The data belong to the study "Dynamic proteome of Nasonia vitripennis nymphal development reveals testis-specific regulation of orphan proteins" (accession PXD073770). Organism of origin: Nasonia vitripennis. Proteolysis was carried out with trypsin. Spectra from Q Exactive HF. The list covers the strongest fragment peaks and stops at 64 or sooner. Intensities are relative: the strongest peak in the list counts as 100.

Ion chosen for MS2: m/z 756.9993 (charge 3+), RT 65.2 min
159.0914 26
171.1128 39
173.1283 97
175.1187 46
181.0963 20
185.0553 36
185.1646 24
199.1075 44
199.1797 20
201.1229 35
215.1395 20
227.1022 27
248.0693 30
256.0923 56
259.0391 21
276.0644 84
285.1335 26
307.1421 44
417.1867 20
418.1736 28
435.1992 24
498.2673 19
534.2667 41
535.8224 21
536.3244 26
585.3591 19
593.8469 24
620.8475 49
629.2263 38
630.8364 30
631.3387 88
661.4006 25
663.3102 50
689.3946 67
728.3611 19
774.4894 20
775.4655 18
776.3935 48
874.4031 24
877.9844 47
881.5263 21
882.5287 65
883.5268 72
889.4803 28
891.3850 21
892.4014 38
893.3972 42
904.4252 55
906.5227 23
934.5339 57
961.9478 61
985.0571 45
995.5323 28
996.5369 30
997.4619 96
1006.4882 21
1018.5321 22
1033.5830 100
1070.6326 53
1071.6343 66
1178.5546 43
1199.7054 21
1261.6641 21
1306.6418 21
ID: DC(+57.02)ADGSDELKC(+57.02)ELLEVQC(+57.02)K (confident, 99%)
Formula: C90H149N25O37S3; Theoretical neutral mass: 2267.9708 Da; Error: +2.3 ppm; Explained intensity: 28%; Cleavages seen: 12 of 18; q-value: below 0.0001; Residues whose order the peaks leave open: D1-C2, G5-L9, C18-K19
Fragment matches:
m/z 307.14: y2
m/z 435.20: y3
m/z 534.27: y4
m/z 663.31: y5
m/z 776.39: y6
m/z 889.48: y7
m/z 1018.53: y8
m/z 1178.55: y9
m/z 1306.64: y10
m/z 904.43: y15²⁺
m/z 961.95: y16²⁺
m/z 997.46: y17²⁺
m/z 276.06: b2
m/z 417.19: y3-H2O
m/z 418.17: y3-NH3
m/z 248.07: a2